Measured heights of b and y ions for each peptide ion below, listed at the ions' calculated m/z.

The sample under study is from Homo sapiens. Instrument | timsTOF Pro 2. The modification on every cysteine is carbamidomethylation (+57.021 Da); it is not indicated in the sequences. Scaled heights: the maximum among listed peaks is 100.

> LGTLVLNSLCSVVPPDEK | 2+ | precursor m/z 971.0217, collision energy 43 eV
385.245 10 b4
484.313 60 b5
488.235 38 y4
585.288 100 y5
597.397 19 b6
684.356 92 y6
1071.587 44 b10
1143.571 19 y10
1230.604 36 y11
1257.687 9 b12
1344.646 10 y12
1356.755 9 b13
1457.730 9 y13

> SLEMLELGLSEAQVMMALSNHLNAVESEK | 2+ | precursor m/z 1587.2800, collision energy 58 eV
492.230 100 y4
591.298 36 y5
986.523 35 b9
1073.555 86 b10
1140.564 17 y10
1227.596 22 y11
1340.680 33 y12
1401.693 41 b13
1542.758 57 y14

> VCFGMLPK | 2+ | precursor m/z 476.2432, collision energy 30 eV
244.166 30 y2
260.106 74 b2
357.250 88 y3
545.312 86 y5
692.380 100 y6
852.411 51 y7

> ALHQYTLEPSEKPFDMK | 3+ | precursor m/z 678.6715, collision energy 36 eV
278.153 37 y2
322.187 50 b3
357.682 51 b6²⁺
383.202 61 y6²⁺
393.180 47 y3
450.246 8 b4
491.239 39 y8²⁺
539.766 100 y9²⁺
540.249 7 y4
604.287 22 y10²⁺
613.309 19 b5
635.309 15 b11²⁺
637.301 39 y5
714.357 17 b6
765.396 33 y6
827.441 29 b7
856.914 31 y14²⁺
878.931 7 b15²⁺
894.439 17 y7
956.484 8 b8
981.471 15 y8
1078.524 44 y9
1207.566 14 y10
1320.650 20 y11
1421.698 8 y12

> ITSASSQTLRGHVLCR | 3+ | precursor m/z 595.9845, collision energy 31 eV
449.245 27 y7²⁺
505.787 70 y8²⁺
556.311 43 y9²⁺
620.341 39 y10²⁺
836.931 71 y15²⁺
897.484 100 y7
1010.568 28 y8
1239.674 28 y10

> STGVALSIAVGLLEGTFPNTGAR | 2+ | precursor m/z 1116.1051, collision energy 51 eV
345.177 77 b4
416.214 65 b5
615.321 100 y6
616.330 81 b7
762.389 62 y7
920.458 58 y9
1049.501 43 y10
1069.625 30 b12
1162.585 16 y11
1182.709 35 b13
1502.796 58 y15

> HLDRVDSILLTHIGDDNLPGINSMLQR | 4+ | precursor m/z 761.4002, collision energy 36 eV
152.092 45 y2²⁺
368.690 40 b6²⁺
416.262 30 y3
431.234 100 y7²⁺
468.749 68 b8²⁺
508.271 41 y9²⁺
525.291 40 b9²⁺
547.302 16 y4
581.833 37 b10²⁺
634.334 38 y5
700.886 16 b12²⁺
736.374 23 b6
748.377 30 y6
757.428 7 b13²⁺
823.406 9 b7
843.452 7 b15²⁺
861.461 39 y7
890.444 34 y16²⁺
900.966 18 b16²⁺
918.483 17 y8
936.490 26 b8
957.987 34 b17²⁺
1014.529 63 b18²⁺
1015.535 68 y9
1049.574 61 b9
1054.052 41 y19²⁺
1091.566 9 b20²⁺
1128.619 17 y10
1263.706 21 b11
1513.849 16 b13

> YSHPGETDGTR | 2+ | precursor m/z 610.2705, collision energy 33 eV
333.188 23 y3
388.162 57 b3
448.215 7 y4
485.214 3 b4
549.263 21 y5
671.278 15 b6
678.305 16 y6
735.327 35 y7
772.326 10 b7
832.380 100 y8
887.353 23 b8
969.438 14 y9
1056.470 15 y10